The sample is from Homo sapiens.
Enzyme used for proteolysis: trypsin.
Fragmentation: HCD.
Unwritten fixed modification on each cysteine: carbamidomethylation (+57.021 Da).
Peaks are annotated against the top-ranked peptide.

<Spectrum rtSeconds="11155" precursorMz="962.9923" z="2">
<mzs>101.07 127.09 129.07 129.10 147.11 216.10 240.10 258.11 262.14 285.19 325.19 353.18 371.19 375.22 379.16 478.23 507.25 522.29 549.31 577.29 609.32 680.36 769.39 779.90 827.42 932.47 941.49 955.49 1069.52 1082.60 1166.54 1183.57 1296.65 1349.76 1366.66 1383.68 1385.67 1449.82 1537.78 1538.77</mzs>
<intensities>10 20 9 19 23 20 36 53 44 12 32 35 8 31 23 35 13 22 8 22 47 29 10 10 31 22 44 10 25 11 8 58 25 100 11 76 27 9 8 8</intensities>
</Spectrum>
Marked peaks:
101.07	imm. Q
129.10	y1-H2O+
147.11	y1+
240.10	b2-H2O+
258.11	b2+
262.14	y2+
285.19	internal IK[Carbamyl]
353.18	b3-H2O+
371.19	b3+
375.22	y3+
522.29	y4+
609.32	y5+
680.36	y6+
769.39	y13-NH3++
827.42	y7+
955.49	y8+
1069.52	y9+
1166.54	y10-NH3+
1183.57	y10+
1296.65	y11+
1366.66	y12-NH3+
1383.68	y12+
1385.67	b12-H2O+
1537.78	y13-NH3+
Interpretation: EQIK[Carbamyl]SLNNQFASFIDK (0.99)
Theoretical neutral mass: 1923.9690 Da | Error: +0.5 ppm | Share of listed intensity explained: 63% | Backbone bonds with an ion: 14 of 15 | Protein match: Keratin, type II cytoskeletal 1 (KRT1, P04264) | Position in protein: 182-197 | Organism: Homo sapiens | Neutral mass: 1923.970 Da